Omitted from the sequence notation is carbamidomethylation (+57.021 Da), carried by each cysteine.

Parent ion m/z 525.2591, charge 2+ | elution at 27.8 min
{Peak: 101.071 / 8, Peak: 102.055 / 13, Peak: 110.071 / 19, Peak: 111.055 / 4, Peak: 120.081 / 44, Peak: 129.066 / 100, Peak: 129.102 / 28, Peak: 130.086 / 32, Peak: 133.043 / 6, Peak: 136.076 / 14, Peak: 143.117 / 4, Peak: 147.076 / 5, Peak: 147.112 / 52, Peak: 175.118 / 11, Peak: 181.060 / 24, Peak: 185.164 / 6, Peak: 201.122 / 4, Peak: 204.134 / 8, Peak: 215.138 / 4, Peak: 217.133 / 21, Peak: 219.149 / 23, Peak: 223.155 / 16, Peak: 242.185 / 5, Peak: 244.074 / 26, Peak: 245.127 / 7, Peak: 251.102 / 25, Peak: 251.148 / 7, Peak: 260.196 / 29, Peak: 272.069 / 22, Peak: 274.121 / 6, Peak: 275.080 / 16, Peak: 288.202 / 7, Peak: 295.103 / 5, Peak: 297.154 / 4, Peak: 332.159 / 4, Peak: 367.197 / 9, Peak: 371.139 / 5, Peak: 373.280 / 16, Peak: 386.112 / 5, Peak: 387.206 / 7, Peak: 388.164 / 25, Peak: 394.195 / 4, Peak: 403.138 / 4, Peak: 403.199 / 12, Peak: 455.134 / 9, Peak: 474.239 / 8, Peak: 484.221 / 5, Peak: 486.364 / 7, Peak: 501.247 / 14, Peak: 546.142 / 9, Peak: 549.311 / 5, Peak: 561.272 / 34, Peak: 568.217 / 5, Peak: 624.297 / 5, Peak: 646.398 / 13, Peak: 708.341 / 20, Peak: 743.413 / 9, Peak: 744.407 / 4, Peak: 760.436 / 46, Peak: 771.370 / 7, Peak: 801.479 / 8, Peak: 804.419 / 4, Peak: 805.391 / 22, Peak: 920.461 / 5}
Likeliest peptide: [Acetyl]-SCNCLLLK
Certainty: confident
Mods: acetylation on the N-terminus; Theoretical neutral mass: 1048.5045 Da; Precursor error: -0.8 ppm; Matched intensity: 37%; Cleavages seen: 7 of 7; Taxon: Homo sapiens; Observed mass: 1048.504 Da
Fragment ions:
{Peak: 101.071 / 8 "?", Peak: 102.055 / 13 "a1", Peak: 110.071 / 19 "?", Peak: 111.055 / 4 "?", Peak: 120.081 / 44 "?", Peak: 129.066 / 100 "?", Peak: 129.102 / 28 "y1-H2O", Peak: 130.086 / 32 "y1-NH3", Peak: 133.043 / 6 "imm C(cam)", Peak: 136.076 / 14 "?", Peak: 143.117 / 4 "?", Peak: 147.076 / 5 "?", Peak: 147.112 / 52 "y1", Peak: 175.118 / 11 "?", Peak: 181.060 / 24 "?", Peak: 185.164 / 6 "?", Peak: 201.122 / 4 "?", Peak: 204.134 / 8 "?", Peak: 215.138 / 4 "?", Peak: 217.133 / 21 "?", Peak: 219.149 / 23 "?", Peak: 223.155 / 16 "?", Peak: 242.185 / 5 "y2-H2O", Peak: 244.074 / 26 "?", Peak: 245.127 / 7 "?", Peak: 251.102 / 25 "?", Peak: 251.148 / 7 "?", Peak: 260.196 / 29 "y2", Peak: 272.069 / 22 "b2-H2O", Peak: 274.121 / 6 "?", Peak: 275.080 / 16 "?", Peak: 288.202 / 7 "?", Peak: 295.103 / 5 "?", Peak: 297.154 / 4 "?", Peak: 332.159 / 4 "?", Peak: 367.197 / 9 "?", Peak: 371.139 / 5 "?", Peak: 373.280 / 16 "y3", Peak: 386.112 / 5 "b3-H2O", Peak: 387.206 / 7 "internal-CLL", Peak: 388.164 / 25 "internal-NCL", Peak: 394.195 / 4 "?", Peak: 403.138 / 4 "?", Peak: 403.199 / 12 "?", Peak: 455.134 / 9 "?", Peak: 474.239 / 8 "?", Peak: 484.221 / 5 "?", Peak: 486.364 / 7 "y4", Peak: 501.247 / 14 "internal-NCLL", Peak: 546.142 / 9 "b4-H2O", Peak: 549.311 / 5 "?", Peak: 561.272 / 34 "?", Peak: 568.217 / 5 "?", Peak: 624.297 / 5 "?", Peak: 646.398 / 13 "y5", Peak: 708.341 / 20 "?", Peak: 743.413 / 9 "y6-NH3", Peak: 744.407 / 4 "?", Peak: 760.436 / 46 "y6", Peak: 771.370 / 7 "?", Peak: 801.479 / 8 "?", Peak: 804.419 / 4 "?", Peak: 805.391 / 22 "?", Peak: 920.461 / 5 "y7"}

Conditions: The sample material stems from Homo sapiens. The sample: run type: fraction series; strain: MHCC97H; material: cells; health: hepatocellular carcinoma; method: Q Exactive, data-dependent LC-MS/MS. The fragmentation method was HCD.